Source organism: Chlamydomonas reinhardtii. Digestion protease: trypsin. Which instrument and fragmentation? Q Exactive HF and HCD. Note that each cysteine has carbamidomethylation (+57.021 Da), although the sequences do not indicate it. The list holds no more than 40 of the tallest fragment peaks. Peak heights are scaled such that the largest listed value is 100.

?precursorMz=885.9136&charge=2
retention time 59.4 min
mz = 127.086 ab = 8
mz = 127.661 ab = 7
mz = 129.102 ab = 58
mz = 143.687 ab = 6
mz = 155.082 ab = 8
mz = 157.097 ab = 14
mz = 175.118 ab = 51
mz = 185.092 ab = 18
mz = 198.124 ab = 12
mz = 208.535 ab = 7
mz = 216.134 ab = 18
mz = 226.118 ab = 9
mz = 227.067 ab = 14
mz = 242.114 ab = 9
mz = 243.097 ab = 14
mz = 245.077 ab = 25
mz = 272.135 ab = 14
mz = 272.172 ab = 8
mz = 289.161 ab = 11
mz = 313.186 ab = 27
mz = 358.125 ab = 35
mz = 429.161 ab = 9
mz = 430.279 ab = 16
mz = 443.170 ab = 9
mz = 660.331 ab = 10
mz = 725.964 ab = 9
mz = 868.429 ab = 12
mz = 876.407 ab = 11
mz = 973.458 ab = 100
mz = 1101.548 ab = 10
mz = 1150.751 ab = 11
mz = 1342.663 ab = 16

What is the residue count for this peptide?
Length: 16 residues.

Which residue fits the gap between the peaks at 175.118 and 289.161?
A gap of 114.043 fits asparagine (N), residue mass 114.043.

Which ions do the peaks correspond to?
mz,ion
175.118,y1 +R
289.161,y2 +N
660.331,y5 +ELE
876.407,y7 +SE
973.458,y8 +P
1101.548,y9 +K
1342.663,y12 +GPS
243.097,b2 +[+42.0106]-AE
358.125,b3 +D
429.161,b4 +A
272.135,y2-17
127.086,int GP-28
155.082,int GP
157.097,int PS-28
185.092,int PS
198.124,int SK-18
216.134,int SK
226.118,int AGP
227.067,int ED-18
242.114,int GPS
245.077,int ED
313.186,int PSK

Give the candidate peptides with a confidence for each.
[+42.0106]-AEDAGPSKPSEELENR
Assignment confidence: 99%
Runners-up: none in contention

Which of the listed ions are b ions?
b2, b3 and b4.